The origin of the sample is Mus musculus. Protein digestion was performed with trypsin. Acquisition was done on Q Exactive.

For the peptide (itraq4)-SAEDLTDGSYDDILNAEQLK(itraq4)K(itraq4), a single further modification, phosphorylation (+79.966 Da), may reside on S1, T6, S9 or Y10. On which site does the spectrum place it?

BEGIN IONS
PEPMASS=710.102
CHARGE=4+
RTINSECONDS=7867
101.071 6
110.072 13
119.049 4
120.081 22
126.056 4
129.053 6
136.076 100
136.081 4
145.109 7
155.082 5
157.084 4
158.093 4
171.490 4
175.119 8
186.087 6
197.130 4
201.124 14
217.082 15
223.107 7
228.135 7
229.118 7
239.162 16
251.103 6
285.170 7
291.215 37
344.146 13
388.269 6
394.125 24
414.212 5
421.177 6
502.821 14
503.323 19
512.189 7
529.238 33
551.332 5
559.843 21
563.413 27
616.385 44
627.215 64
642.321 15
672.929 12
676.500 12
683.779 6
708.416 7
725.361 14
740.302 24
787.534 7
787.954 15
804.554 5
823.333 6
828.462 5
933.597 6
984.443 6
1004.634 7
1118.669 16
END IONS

The modified residue is S1: (itraq4)-S(ph)AEDLTDGSYDDILNAEQLK(itraq4)K(itraq4). Judged by b3 at 512.189, b4 at 627.215 and b5 at 740.302, the fit is to S1 and not to T6. The observation of b3 at 512.189, b4 at 627.215 and b5 at 740.302 is consistent with S1 and inconsistent with S9. S1, not Y10, is consistent with b3 at 512.189, b4 at 627.215 and b5 at 740.302.

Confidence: very high
Explained peaks: 291.215 y1, 563.413 y2, 676.500 y3, 804.554 y4, 933.597 y5, 1004.634 y6, 502.821 y6^2, 1118.669 y7, 559.843 y7^2, 616.385 y8^2, 672.929 y9^2, 787.954 y11^2, 512.189 b3, 627.215 b4, 740.302 b5, 787.534 y4-NH3, 551.332 y7-NH3^2, 285.170 b2-H3PO4, 414.212 b3-H3PO4, 529.238 b4-H3PO4, 642.321 b5-H3PO4, 823.333 b6-H2O, 158.093 internal-NA-CO, 186.087 internal-NA, 201.124 internal-DL-CO, 217.082 internal-TD, 223.107 internal-SY-CO, 228.135 internal-LN, 229.118 internal-DL, 251.103 internal-SY, 344.146 internal-DDI, 394.125 internal-YDD, 101.071 immonium Q, 136.076 immonium Y, 145.109 whole tag